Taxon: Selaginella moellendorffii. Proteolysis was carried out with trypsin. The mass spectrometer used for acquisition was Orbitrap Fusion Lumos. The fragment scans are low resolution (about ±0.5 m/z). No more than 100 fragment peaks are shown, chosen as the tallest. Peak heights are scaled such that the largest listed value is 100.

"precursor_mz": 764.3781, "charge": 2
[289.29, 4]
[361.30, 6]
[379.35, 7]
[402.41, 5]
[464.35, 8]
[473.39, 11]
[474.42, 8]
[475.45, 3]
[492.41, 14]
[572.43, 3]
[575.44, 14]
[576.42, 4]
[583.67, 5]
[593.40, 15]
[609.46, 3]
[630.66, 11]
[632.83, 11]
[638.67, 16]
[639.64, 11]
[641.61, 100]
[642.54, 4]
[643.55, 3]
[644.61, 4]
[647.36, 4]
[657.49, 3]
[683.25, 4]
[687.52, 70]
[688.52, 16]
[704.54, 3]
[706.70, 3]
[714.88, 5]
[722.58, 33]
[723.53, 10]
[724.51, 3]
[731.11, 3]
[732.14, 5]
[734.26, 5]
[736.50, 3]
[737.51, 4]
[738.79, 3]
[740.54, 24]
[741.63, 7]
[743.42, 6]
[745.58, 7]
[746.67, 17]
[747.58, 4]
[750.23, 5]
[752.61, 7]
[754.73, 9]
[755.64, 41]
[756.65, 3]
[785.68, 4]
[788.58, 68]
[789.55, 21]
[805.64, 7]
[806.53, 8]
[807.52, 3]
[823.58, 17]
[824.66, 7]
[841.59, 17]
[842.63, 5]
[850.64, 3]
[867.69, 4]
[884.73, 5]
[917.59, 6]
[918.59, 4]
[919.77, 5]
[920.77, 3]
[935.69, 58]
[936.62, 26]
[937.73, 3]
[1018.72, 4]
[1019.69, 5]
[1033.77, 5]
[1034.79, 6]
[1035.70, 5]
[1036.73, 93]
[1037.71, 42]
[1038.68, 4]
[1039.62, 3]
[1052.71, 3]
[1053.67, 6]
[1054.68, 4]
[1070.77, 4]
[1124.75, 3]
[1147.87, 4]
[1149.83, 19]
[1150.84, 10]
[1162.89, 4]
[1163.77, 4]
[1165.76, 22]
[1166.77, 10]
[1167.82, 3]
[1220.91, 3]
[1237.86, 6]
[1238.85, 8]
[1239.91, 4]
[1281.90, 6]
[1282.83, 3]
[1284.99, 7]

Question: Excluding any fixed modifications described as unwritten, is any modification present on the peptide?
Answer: No, none.

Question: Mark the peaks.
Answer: 379.35: b3 | 464.35: a4 | 492.41: b4 | 572.43: y5-H2O | 575.44: b5-H2O | 593.40: b5 | 630.66: y11-H2O++ | 687.52: y6 | 688.52: y6 isotope | 722.58: b6-H2O | 740.54: b6 | 741.63: b6 isotope | 755.64: p-H2O++ | 788.58: y7 | 789.55: y7 isotope | 823.58: b7-H2O | 841.59: b7 | 842.63: b7 isotope | 917.59: y8-H2O | 935.69: y8 | 936.62: y8 isotope | 1018.72: y9-H2O | 1019.69: y9-NH3 | 1036.73: y9 | 1037.71: y9 isotope | 1149.83: y10 | 1150.84: y10 isotope | 1238.85: b11 | 1239.91: b11 isotope

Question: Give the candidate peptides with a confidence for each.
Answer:
- YSQITFTPTQADR 99%